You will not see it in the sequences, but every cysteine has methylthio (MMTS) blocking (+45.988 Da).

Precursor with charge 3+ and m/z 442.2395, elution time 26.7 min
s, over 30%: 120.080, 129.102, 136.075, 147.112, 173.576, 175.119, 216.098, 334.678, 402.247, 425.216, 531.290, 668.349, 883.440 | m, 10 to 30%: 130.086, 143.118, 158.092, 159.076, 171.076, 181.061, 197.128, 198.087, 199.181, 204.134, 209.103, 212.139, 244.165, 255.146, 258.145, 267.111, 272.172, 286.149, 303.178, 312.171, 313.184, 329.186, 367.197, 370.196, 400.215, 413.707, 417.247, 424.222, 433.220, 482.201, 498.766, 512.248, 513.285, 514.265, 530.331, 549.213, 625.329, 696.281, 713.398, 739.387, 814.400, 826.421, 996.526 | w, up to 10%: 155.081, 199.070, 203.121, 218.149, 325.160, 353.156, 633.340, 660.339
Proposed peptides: {"SQLLGSAHEVQR": "90%"}
Modifications: none | Elemental formula: C55H93N19O19 | Matched intensity: 49% | Bond coverage: 10 of 11 | Taxon: Mus musculus | Neutral mass: 1323.697 Da | Residues the ladder does not order: S1-Q2
Ions assigned:
  158.092 y1-NH3
  159.076 internal SA
  175.119 y1
  198.087 b2-H2O
  199.070 b2-NH3
  209.103 internal AH
  216.098 b2
  258.145 internal LGS
  267.111 internal HE
  286.149 y2-NH3
  303.178 y2
  329.186 b3
  334.678 y5++
  353.156 internal GSAH
  370.196 y6++
  402.247 y3
  433.220 y8-H2O++
  498.766 y9++
  514.265 y4-NH3
  531.290 y4
  668.349 y5
  739.387 y6
  826.421 y7
  883.440 y8
  996.526 y9

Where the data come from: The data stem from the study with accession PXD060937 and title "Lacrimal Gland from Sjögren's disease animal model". The material is from Mus musculus. Digestion: trypsin. Precursors were fragmented using HCD; instrument: Orbitrap Fusion ETD.